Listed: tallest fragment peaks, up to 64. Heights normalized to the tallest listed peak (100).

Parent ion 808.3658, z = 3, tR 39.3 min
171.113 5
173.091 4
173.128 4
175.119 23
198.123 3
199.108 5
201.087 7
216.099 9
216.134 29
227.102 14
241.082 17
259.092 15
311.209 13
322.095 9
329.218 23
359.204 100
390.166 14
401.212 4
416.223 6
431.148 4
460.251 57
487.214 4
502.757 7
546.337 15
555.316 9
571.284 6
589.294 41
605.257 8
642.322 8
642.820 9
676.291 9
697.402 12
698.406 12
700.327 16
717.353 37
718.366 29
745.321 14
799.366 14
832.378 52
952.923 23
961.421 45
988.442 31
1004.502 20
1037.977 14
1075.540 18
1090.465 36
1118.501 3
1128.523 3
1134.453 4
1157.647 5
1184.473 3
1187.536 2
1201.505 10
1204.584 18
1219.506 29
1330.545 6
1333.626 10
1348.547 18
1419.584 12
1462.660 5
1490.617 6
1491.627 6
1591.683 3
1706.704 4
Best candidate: SKLPEYSQAAEEEEDQETPSR [99%]
Chemical formula: C100H155N27O43 | Precursor mass error: -0.7 ppm | Matched intensity: 76% | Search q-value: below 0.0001 | Source protein: MKIAA0670 protein (Acin1, Q80TU6) | Location: 176-196 | Species: Mus musculus | Measured neutral mass: 2422.076 Da | Residues whose order the peaks leave open: S1-K2, P4-E5, Y6-Q8, P19-S20
Marked peaks: 173.091 = internal AE-CO, 175.119 = y(1), 198.123 = b(2)-H2O, 199.108 = b(2)-NH3, 201.087 = internal AE, 216.099 = internal SQ, 216.134 = b(2), 227.102 = internal PE, 241.082 = internal EE-H2O, 259.092 = internal EE, 311.209 = b(3)-H2O, 329.218 = b(3), 359.204 = y(3), 390.166 = internal PEY, 460.251 = y(4), 502.757 = b(9) 2+, 555.316 = b(5), 571.284 = y(5)-H2O, 589.294 = y(5), 605.257 = internal PEYSQ, 676.291 = internal PEYSQA, 700.327 = y(6)-NH3, 717.353 = y(6), 832.378 = y(7), 961.421 = y(8), 1004.502 = b(9), 1075.540 = b(10), 1090.465 = y(9), 1201.505 = y(10)-H2O, 1204.584 = b(11), 1219.506 = y(10), 1330.545 = y(11)-H2O, 1333.626 = b(12), 1348.547 = y(11), 1419.584 = y(12), 1462.660 = b(13), 1490.617 = y(13), 1491.627 = y(13) isotope

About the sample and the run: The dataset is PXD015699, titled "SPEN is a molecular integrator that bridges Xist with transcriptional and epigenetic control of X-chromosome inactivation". The sample was sourced from Mus musculus. Experimental condition: material: nuclear extract; extract: GFP-trap immunoprecipitate. The sample was digested using trypsin. MS/MS on Q Exactive HF-X, fragmentation by HCD.